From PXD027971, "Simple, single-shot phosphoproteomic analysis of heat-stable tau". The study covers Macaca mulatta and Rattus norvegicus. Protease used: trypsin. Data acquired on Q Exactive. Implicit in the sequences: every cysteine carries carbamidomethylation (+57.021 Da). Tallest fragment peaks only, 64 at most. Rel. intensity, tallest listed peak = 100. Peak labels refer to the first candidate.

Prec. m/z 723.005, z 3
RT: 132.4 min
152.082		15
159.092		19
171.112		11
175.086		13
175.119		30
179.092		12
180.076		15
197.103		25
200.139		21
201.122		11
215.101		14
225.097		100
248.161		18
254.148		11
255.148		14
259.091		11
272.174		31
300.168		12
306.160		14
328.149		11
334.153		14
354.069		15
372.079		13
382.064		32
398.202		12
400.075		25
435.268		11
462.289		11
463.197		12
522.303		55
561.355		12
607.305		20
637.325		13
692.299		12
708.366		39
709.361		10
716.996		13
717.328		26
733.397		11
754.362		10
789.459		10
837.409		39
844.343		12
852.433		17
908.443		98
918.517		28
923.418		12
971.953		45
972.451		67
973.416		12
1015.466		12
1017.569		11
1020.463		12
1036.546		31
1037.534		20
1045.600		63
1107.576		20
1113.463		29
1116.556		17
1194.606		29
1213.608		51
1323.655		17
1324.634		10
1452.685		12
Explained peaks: 175.119 (y1), 522.303 (y4), 637.325 (y5), 708.366 (y6), 837.409 (y7), 908.443 (y8), 1036.546 (y9), 1107.576 (y10), 1194.606 (y11), 1323.655 (y12), 1452.685 (y13), 923.418 (y16^2), 971.953 (y17^2), 1015.466 (y18^2), 225.097 (b2), 844.343 (b7), 197.103 (a2), 716.996 (precursor-H2O^3), 717.328 (precursor-NH3^3), 200.139 (internal AK), 259.091 (internal EE), 328.149 (internal PTE), 972.451 (y17^2 iso1)
Candidates:
1. HSPTEYEESAKAEADAYIR (99%)
Elemental formula: C93H139N25O35 | Monoisotopic mass: 2165.9865 Da | Share of listed intensity explained: 51% | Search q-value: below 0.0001 | Stretches of unproven order: T4-Y6, A16-I18